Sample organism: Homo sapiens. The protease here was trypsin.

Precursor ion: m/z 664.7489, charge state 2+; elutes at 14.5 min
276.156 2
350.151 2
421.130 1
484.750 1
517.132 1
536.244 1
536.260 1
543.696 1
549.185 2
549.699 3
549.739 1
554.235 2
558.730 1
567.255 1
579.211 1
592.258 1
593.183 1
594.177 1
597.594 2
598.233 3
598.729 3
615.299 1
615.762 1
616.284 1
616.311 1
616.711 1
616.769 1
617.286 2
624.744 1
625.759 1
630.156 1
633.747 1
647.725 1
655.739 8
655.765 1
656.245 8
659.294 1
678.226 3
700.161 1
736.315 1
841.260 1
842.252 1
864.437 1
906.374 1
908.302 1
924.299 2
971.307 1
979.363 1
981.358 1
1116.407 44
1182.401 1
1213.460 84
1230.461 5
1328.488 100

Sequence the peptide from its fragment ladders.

The 2+ precursor ion, m/z 664.7489, has neutral mass 1327.483 Da.

y fragments, read from the C-terminus, starting with one water and one proton (19.018):
y2 276.156: +257.138 = a mass that would fit E + K, or R + T
y4 536.244: +260.088 = a mass that would fit E + M
y6 736.315: +200.071 = a mass that would fit A + E
y7 979.363: +243.048 = Y(+79.97)
y8 1116.407: +137.044 = H
y9 1213.460: +97.053 = P
MH+ - last y ion: 115.03 = D

b series, reading in from the N-terminus, initial value a proton (1.007):
b 350.151: +349.144 = a mass that would fit W + Y
b 593.183: +243.032 = Y(+79.97)
b 924.299: +331.116 = residues not identified by this step
b 1182.401: +258.102 = tentatively E + E
Beyond the last b ion, up to the whole peptide (MH+, less water): 128.08 = K

Across the two ladders, b 924.299 to the complement of y 536.244: 131.05 = M
Across the two ladders, b 924.299 to the complement of y 276.156: 129.04 = E
Across the two ladders, b 1182.401 to the complement of y 276.156: 129.06 = E

Result: DPHY(ph){200.071}MEEK, incomplete where a mass is shown.

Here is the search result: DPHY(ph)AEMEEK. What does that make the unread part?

The gap of 200.071 is AE, calculated 200.080.
Whole peptide: calculated 1327.479 Da, measured 1327.483.

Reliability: 99%
Labelled peaks:
* 276.156 = y2
* 350.151 = b3
* 536.244 = y4
* 549.699 = y8-H2O²⁺
* 593.183 = b4
* 598.233 = y9-H2O²⁺
* 598.729 = y9-NH3²⁺
* 615.762 = parent-H3PO4²⁺
* 655.739 = parent-H2O²⁺
* 656.245 = parent-NH3²⁺
* 736.315 = y6
* 924.299 = b7
* 979.363 = y7
* 1116.407 = y8
* 1182.401 = b9
* 1213.460 = y9
* 1328.488 = parent